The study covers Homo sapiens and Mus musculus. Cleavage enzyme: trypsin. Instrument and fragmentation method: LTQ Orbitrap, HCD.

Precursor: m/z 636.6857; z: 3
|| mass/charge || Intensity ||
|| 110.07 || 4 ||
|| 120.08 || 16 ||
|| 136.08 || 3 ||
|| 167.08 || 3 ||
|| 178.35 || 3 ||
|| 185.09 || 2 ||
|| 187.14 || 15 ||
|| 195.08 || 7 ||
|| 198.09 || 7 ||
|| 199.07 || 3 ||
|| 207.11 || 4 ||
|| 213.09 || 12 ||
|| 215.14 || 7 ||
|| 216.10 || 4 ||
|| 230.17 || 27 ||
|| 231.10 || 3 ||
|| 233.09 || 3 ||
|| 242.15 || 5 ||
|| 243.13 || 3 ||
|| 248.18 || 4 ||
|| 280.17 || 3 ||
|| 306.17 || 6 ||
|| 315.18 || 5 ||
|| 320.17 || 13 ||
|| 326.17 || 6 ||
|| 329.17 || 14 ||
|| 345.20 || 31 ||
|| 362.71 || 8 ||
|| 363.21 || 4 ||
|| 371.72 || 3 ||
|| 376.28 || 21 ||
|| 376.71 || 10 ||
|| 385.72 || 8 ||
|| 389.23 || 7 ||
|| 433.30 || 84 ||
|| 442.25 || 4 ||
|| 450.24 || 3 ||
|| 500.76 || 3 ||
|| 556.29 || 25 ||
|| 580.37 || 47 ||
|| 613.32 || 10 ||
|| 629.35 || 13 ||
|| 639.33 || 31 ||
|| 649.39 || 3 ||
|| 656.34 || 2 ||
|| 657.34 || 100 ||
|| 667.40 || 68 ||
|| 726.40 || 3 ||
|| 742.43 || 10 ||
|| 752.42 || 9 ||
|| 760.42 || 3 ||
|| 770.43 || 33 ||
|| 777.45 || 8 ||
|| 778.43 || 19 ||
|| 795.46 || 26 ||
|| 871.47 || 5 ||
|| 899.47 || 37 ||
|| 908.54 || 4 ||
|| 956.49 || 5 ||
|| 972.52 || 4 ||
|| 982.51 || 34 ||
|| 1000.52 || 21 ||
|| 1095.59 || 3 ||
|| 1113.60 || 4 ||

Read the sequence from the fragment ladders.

The precursor m/z of 636.6857 at charge 3+ translates to a neutral mass of 1907.035 Da.

y ions read from the C-terminal end; the starting point is water plus a proton (19.018):
y1 376.28: +357.26 = K(+229.16)
y2 433.30: +57.02 = G
y3 580.37: +147.07 = F
y4 667.40: +87.03 = S
y5 795.46: +128.06 = Q
y6 908.54: +113.08 = L/I
From the last y ion up to MH+: 999.50 = residues left unassigned

b series (read from the N-terminus; start 1.007, a proton):
b1 345.20: +344.19 = D with the terminal +229.16
b2 442.25: +97.05 = P
b3 556.29: +114.04 = N
b4 657.34: +101.05 = T
b5 770.43: +113.09 = L/I
b6 899.47: +129.04 = E
b7 1000.52: +101.05 = T
b8 1113.60: +113.08 = L/I

For the matched peptide, (+229.16)-DPNTIETLQSFGK(+229.16), the calculated mass is 1907.041 Da. Note that the steps do not separate L from I.

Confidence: 99%
Ion assignments: 120.08: imm(F), 187.14: int. TI-CO, 198.09: int. NT-H2O, 213.09: int. ET-H2O, 215.14: int. TI, 216.10: int. NT, 230.17: whole tag, 231.10: int. ET, 242.15: int. LQ, 243.13: int. IE, 345.20: b1, 376.28: y1, 389.23: y5-H2O++, 433.30: y2, 442.25: b2, 556.29: b3, 580.37: y3, 629.35: a4, 639.33: b4-H2O, 649.39: y4-H2O, 657.34: b4, 667.40: y4, 742.43: a5, 752.42: b5-H2O, 770.43: b5, 777.45: y5-H2O, 778.43: y5-NH3, 795.46: y5, 871.47: a6, 899.47: b6, 908.54: y6, 972.52: a7, 982.51: b7-H2O, 1000.52: b7, 1095.59: b8-H2O, 1113.60: b8